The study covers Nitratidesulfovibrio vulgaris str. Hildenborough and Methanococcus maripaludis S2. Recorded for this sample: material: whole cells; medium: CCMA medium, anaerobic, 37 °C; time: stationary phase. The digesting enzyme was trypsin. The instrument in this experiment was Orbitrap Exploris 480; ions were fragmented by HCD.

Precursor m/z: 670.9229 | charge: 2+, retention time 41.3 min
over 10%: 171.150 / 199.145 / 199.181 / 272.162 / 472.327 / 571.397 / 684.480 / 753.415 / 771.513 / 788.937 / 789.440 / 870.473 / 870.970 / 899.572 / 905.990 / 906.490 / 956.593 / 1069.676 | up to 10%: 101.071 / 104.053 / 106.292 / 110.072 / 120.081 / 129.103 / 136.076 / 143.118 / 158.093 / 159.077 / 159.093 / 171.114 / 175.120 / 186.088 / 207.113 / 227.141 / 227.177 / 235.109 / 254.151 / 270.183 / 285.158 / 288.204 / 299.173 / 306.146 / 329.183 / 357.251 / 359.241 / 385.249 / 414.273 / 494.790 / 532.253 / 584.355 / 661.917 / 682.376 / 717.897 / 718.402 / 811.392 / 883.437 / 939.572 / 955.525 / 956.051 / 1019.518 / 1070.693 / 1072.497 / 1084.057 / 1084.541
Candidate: TGLLGQSLVLALR (confident, 99%)
Formula: C60H109N17O17 | Error: +9.3 ppm | Intensity explained: 51% | Cleavages seen: 11 of 12 | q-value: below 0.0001 | Order not shown by the fragments: T1-G2
Assigned peaks: [(956.593, "y9+"), (272.162, "b3+"), (771.513, "y7+"), (1069.676, "y10+"), (899.572, "y8+"), (199.181, "internal-LL-CO"), (571.397, "y5+"), (753.415, "b8-NH3+"), (684.480, "y6+"), (472.327, "y4+"), (175.120, "y1+"), (939.572, "y9-NH3+"), (359.241, "y3+"), (159.077, "b2+"), (288.204, "y2+"), (227.177, "internal-LL"), (186.088, "internal-GQ"), (385.249, "b4+"), (158.093, "y1-NH3+"), (171.114, "internal-GL"), (254.151, "b3-H2O+"), (299.173, "internal-LGQ"), (357.251, "a4+"), (101.071, "imm. Q"), (661.917, "precursor-H2O++"), (329.183, "internal-QSL"), (143.118, "internal-GL-CO")]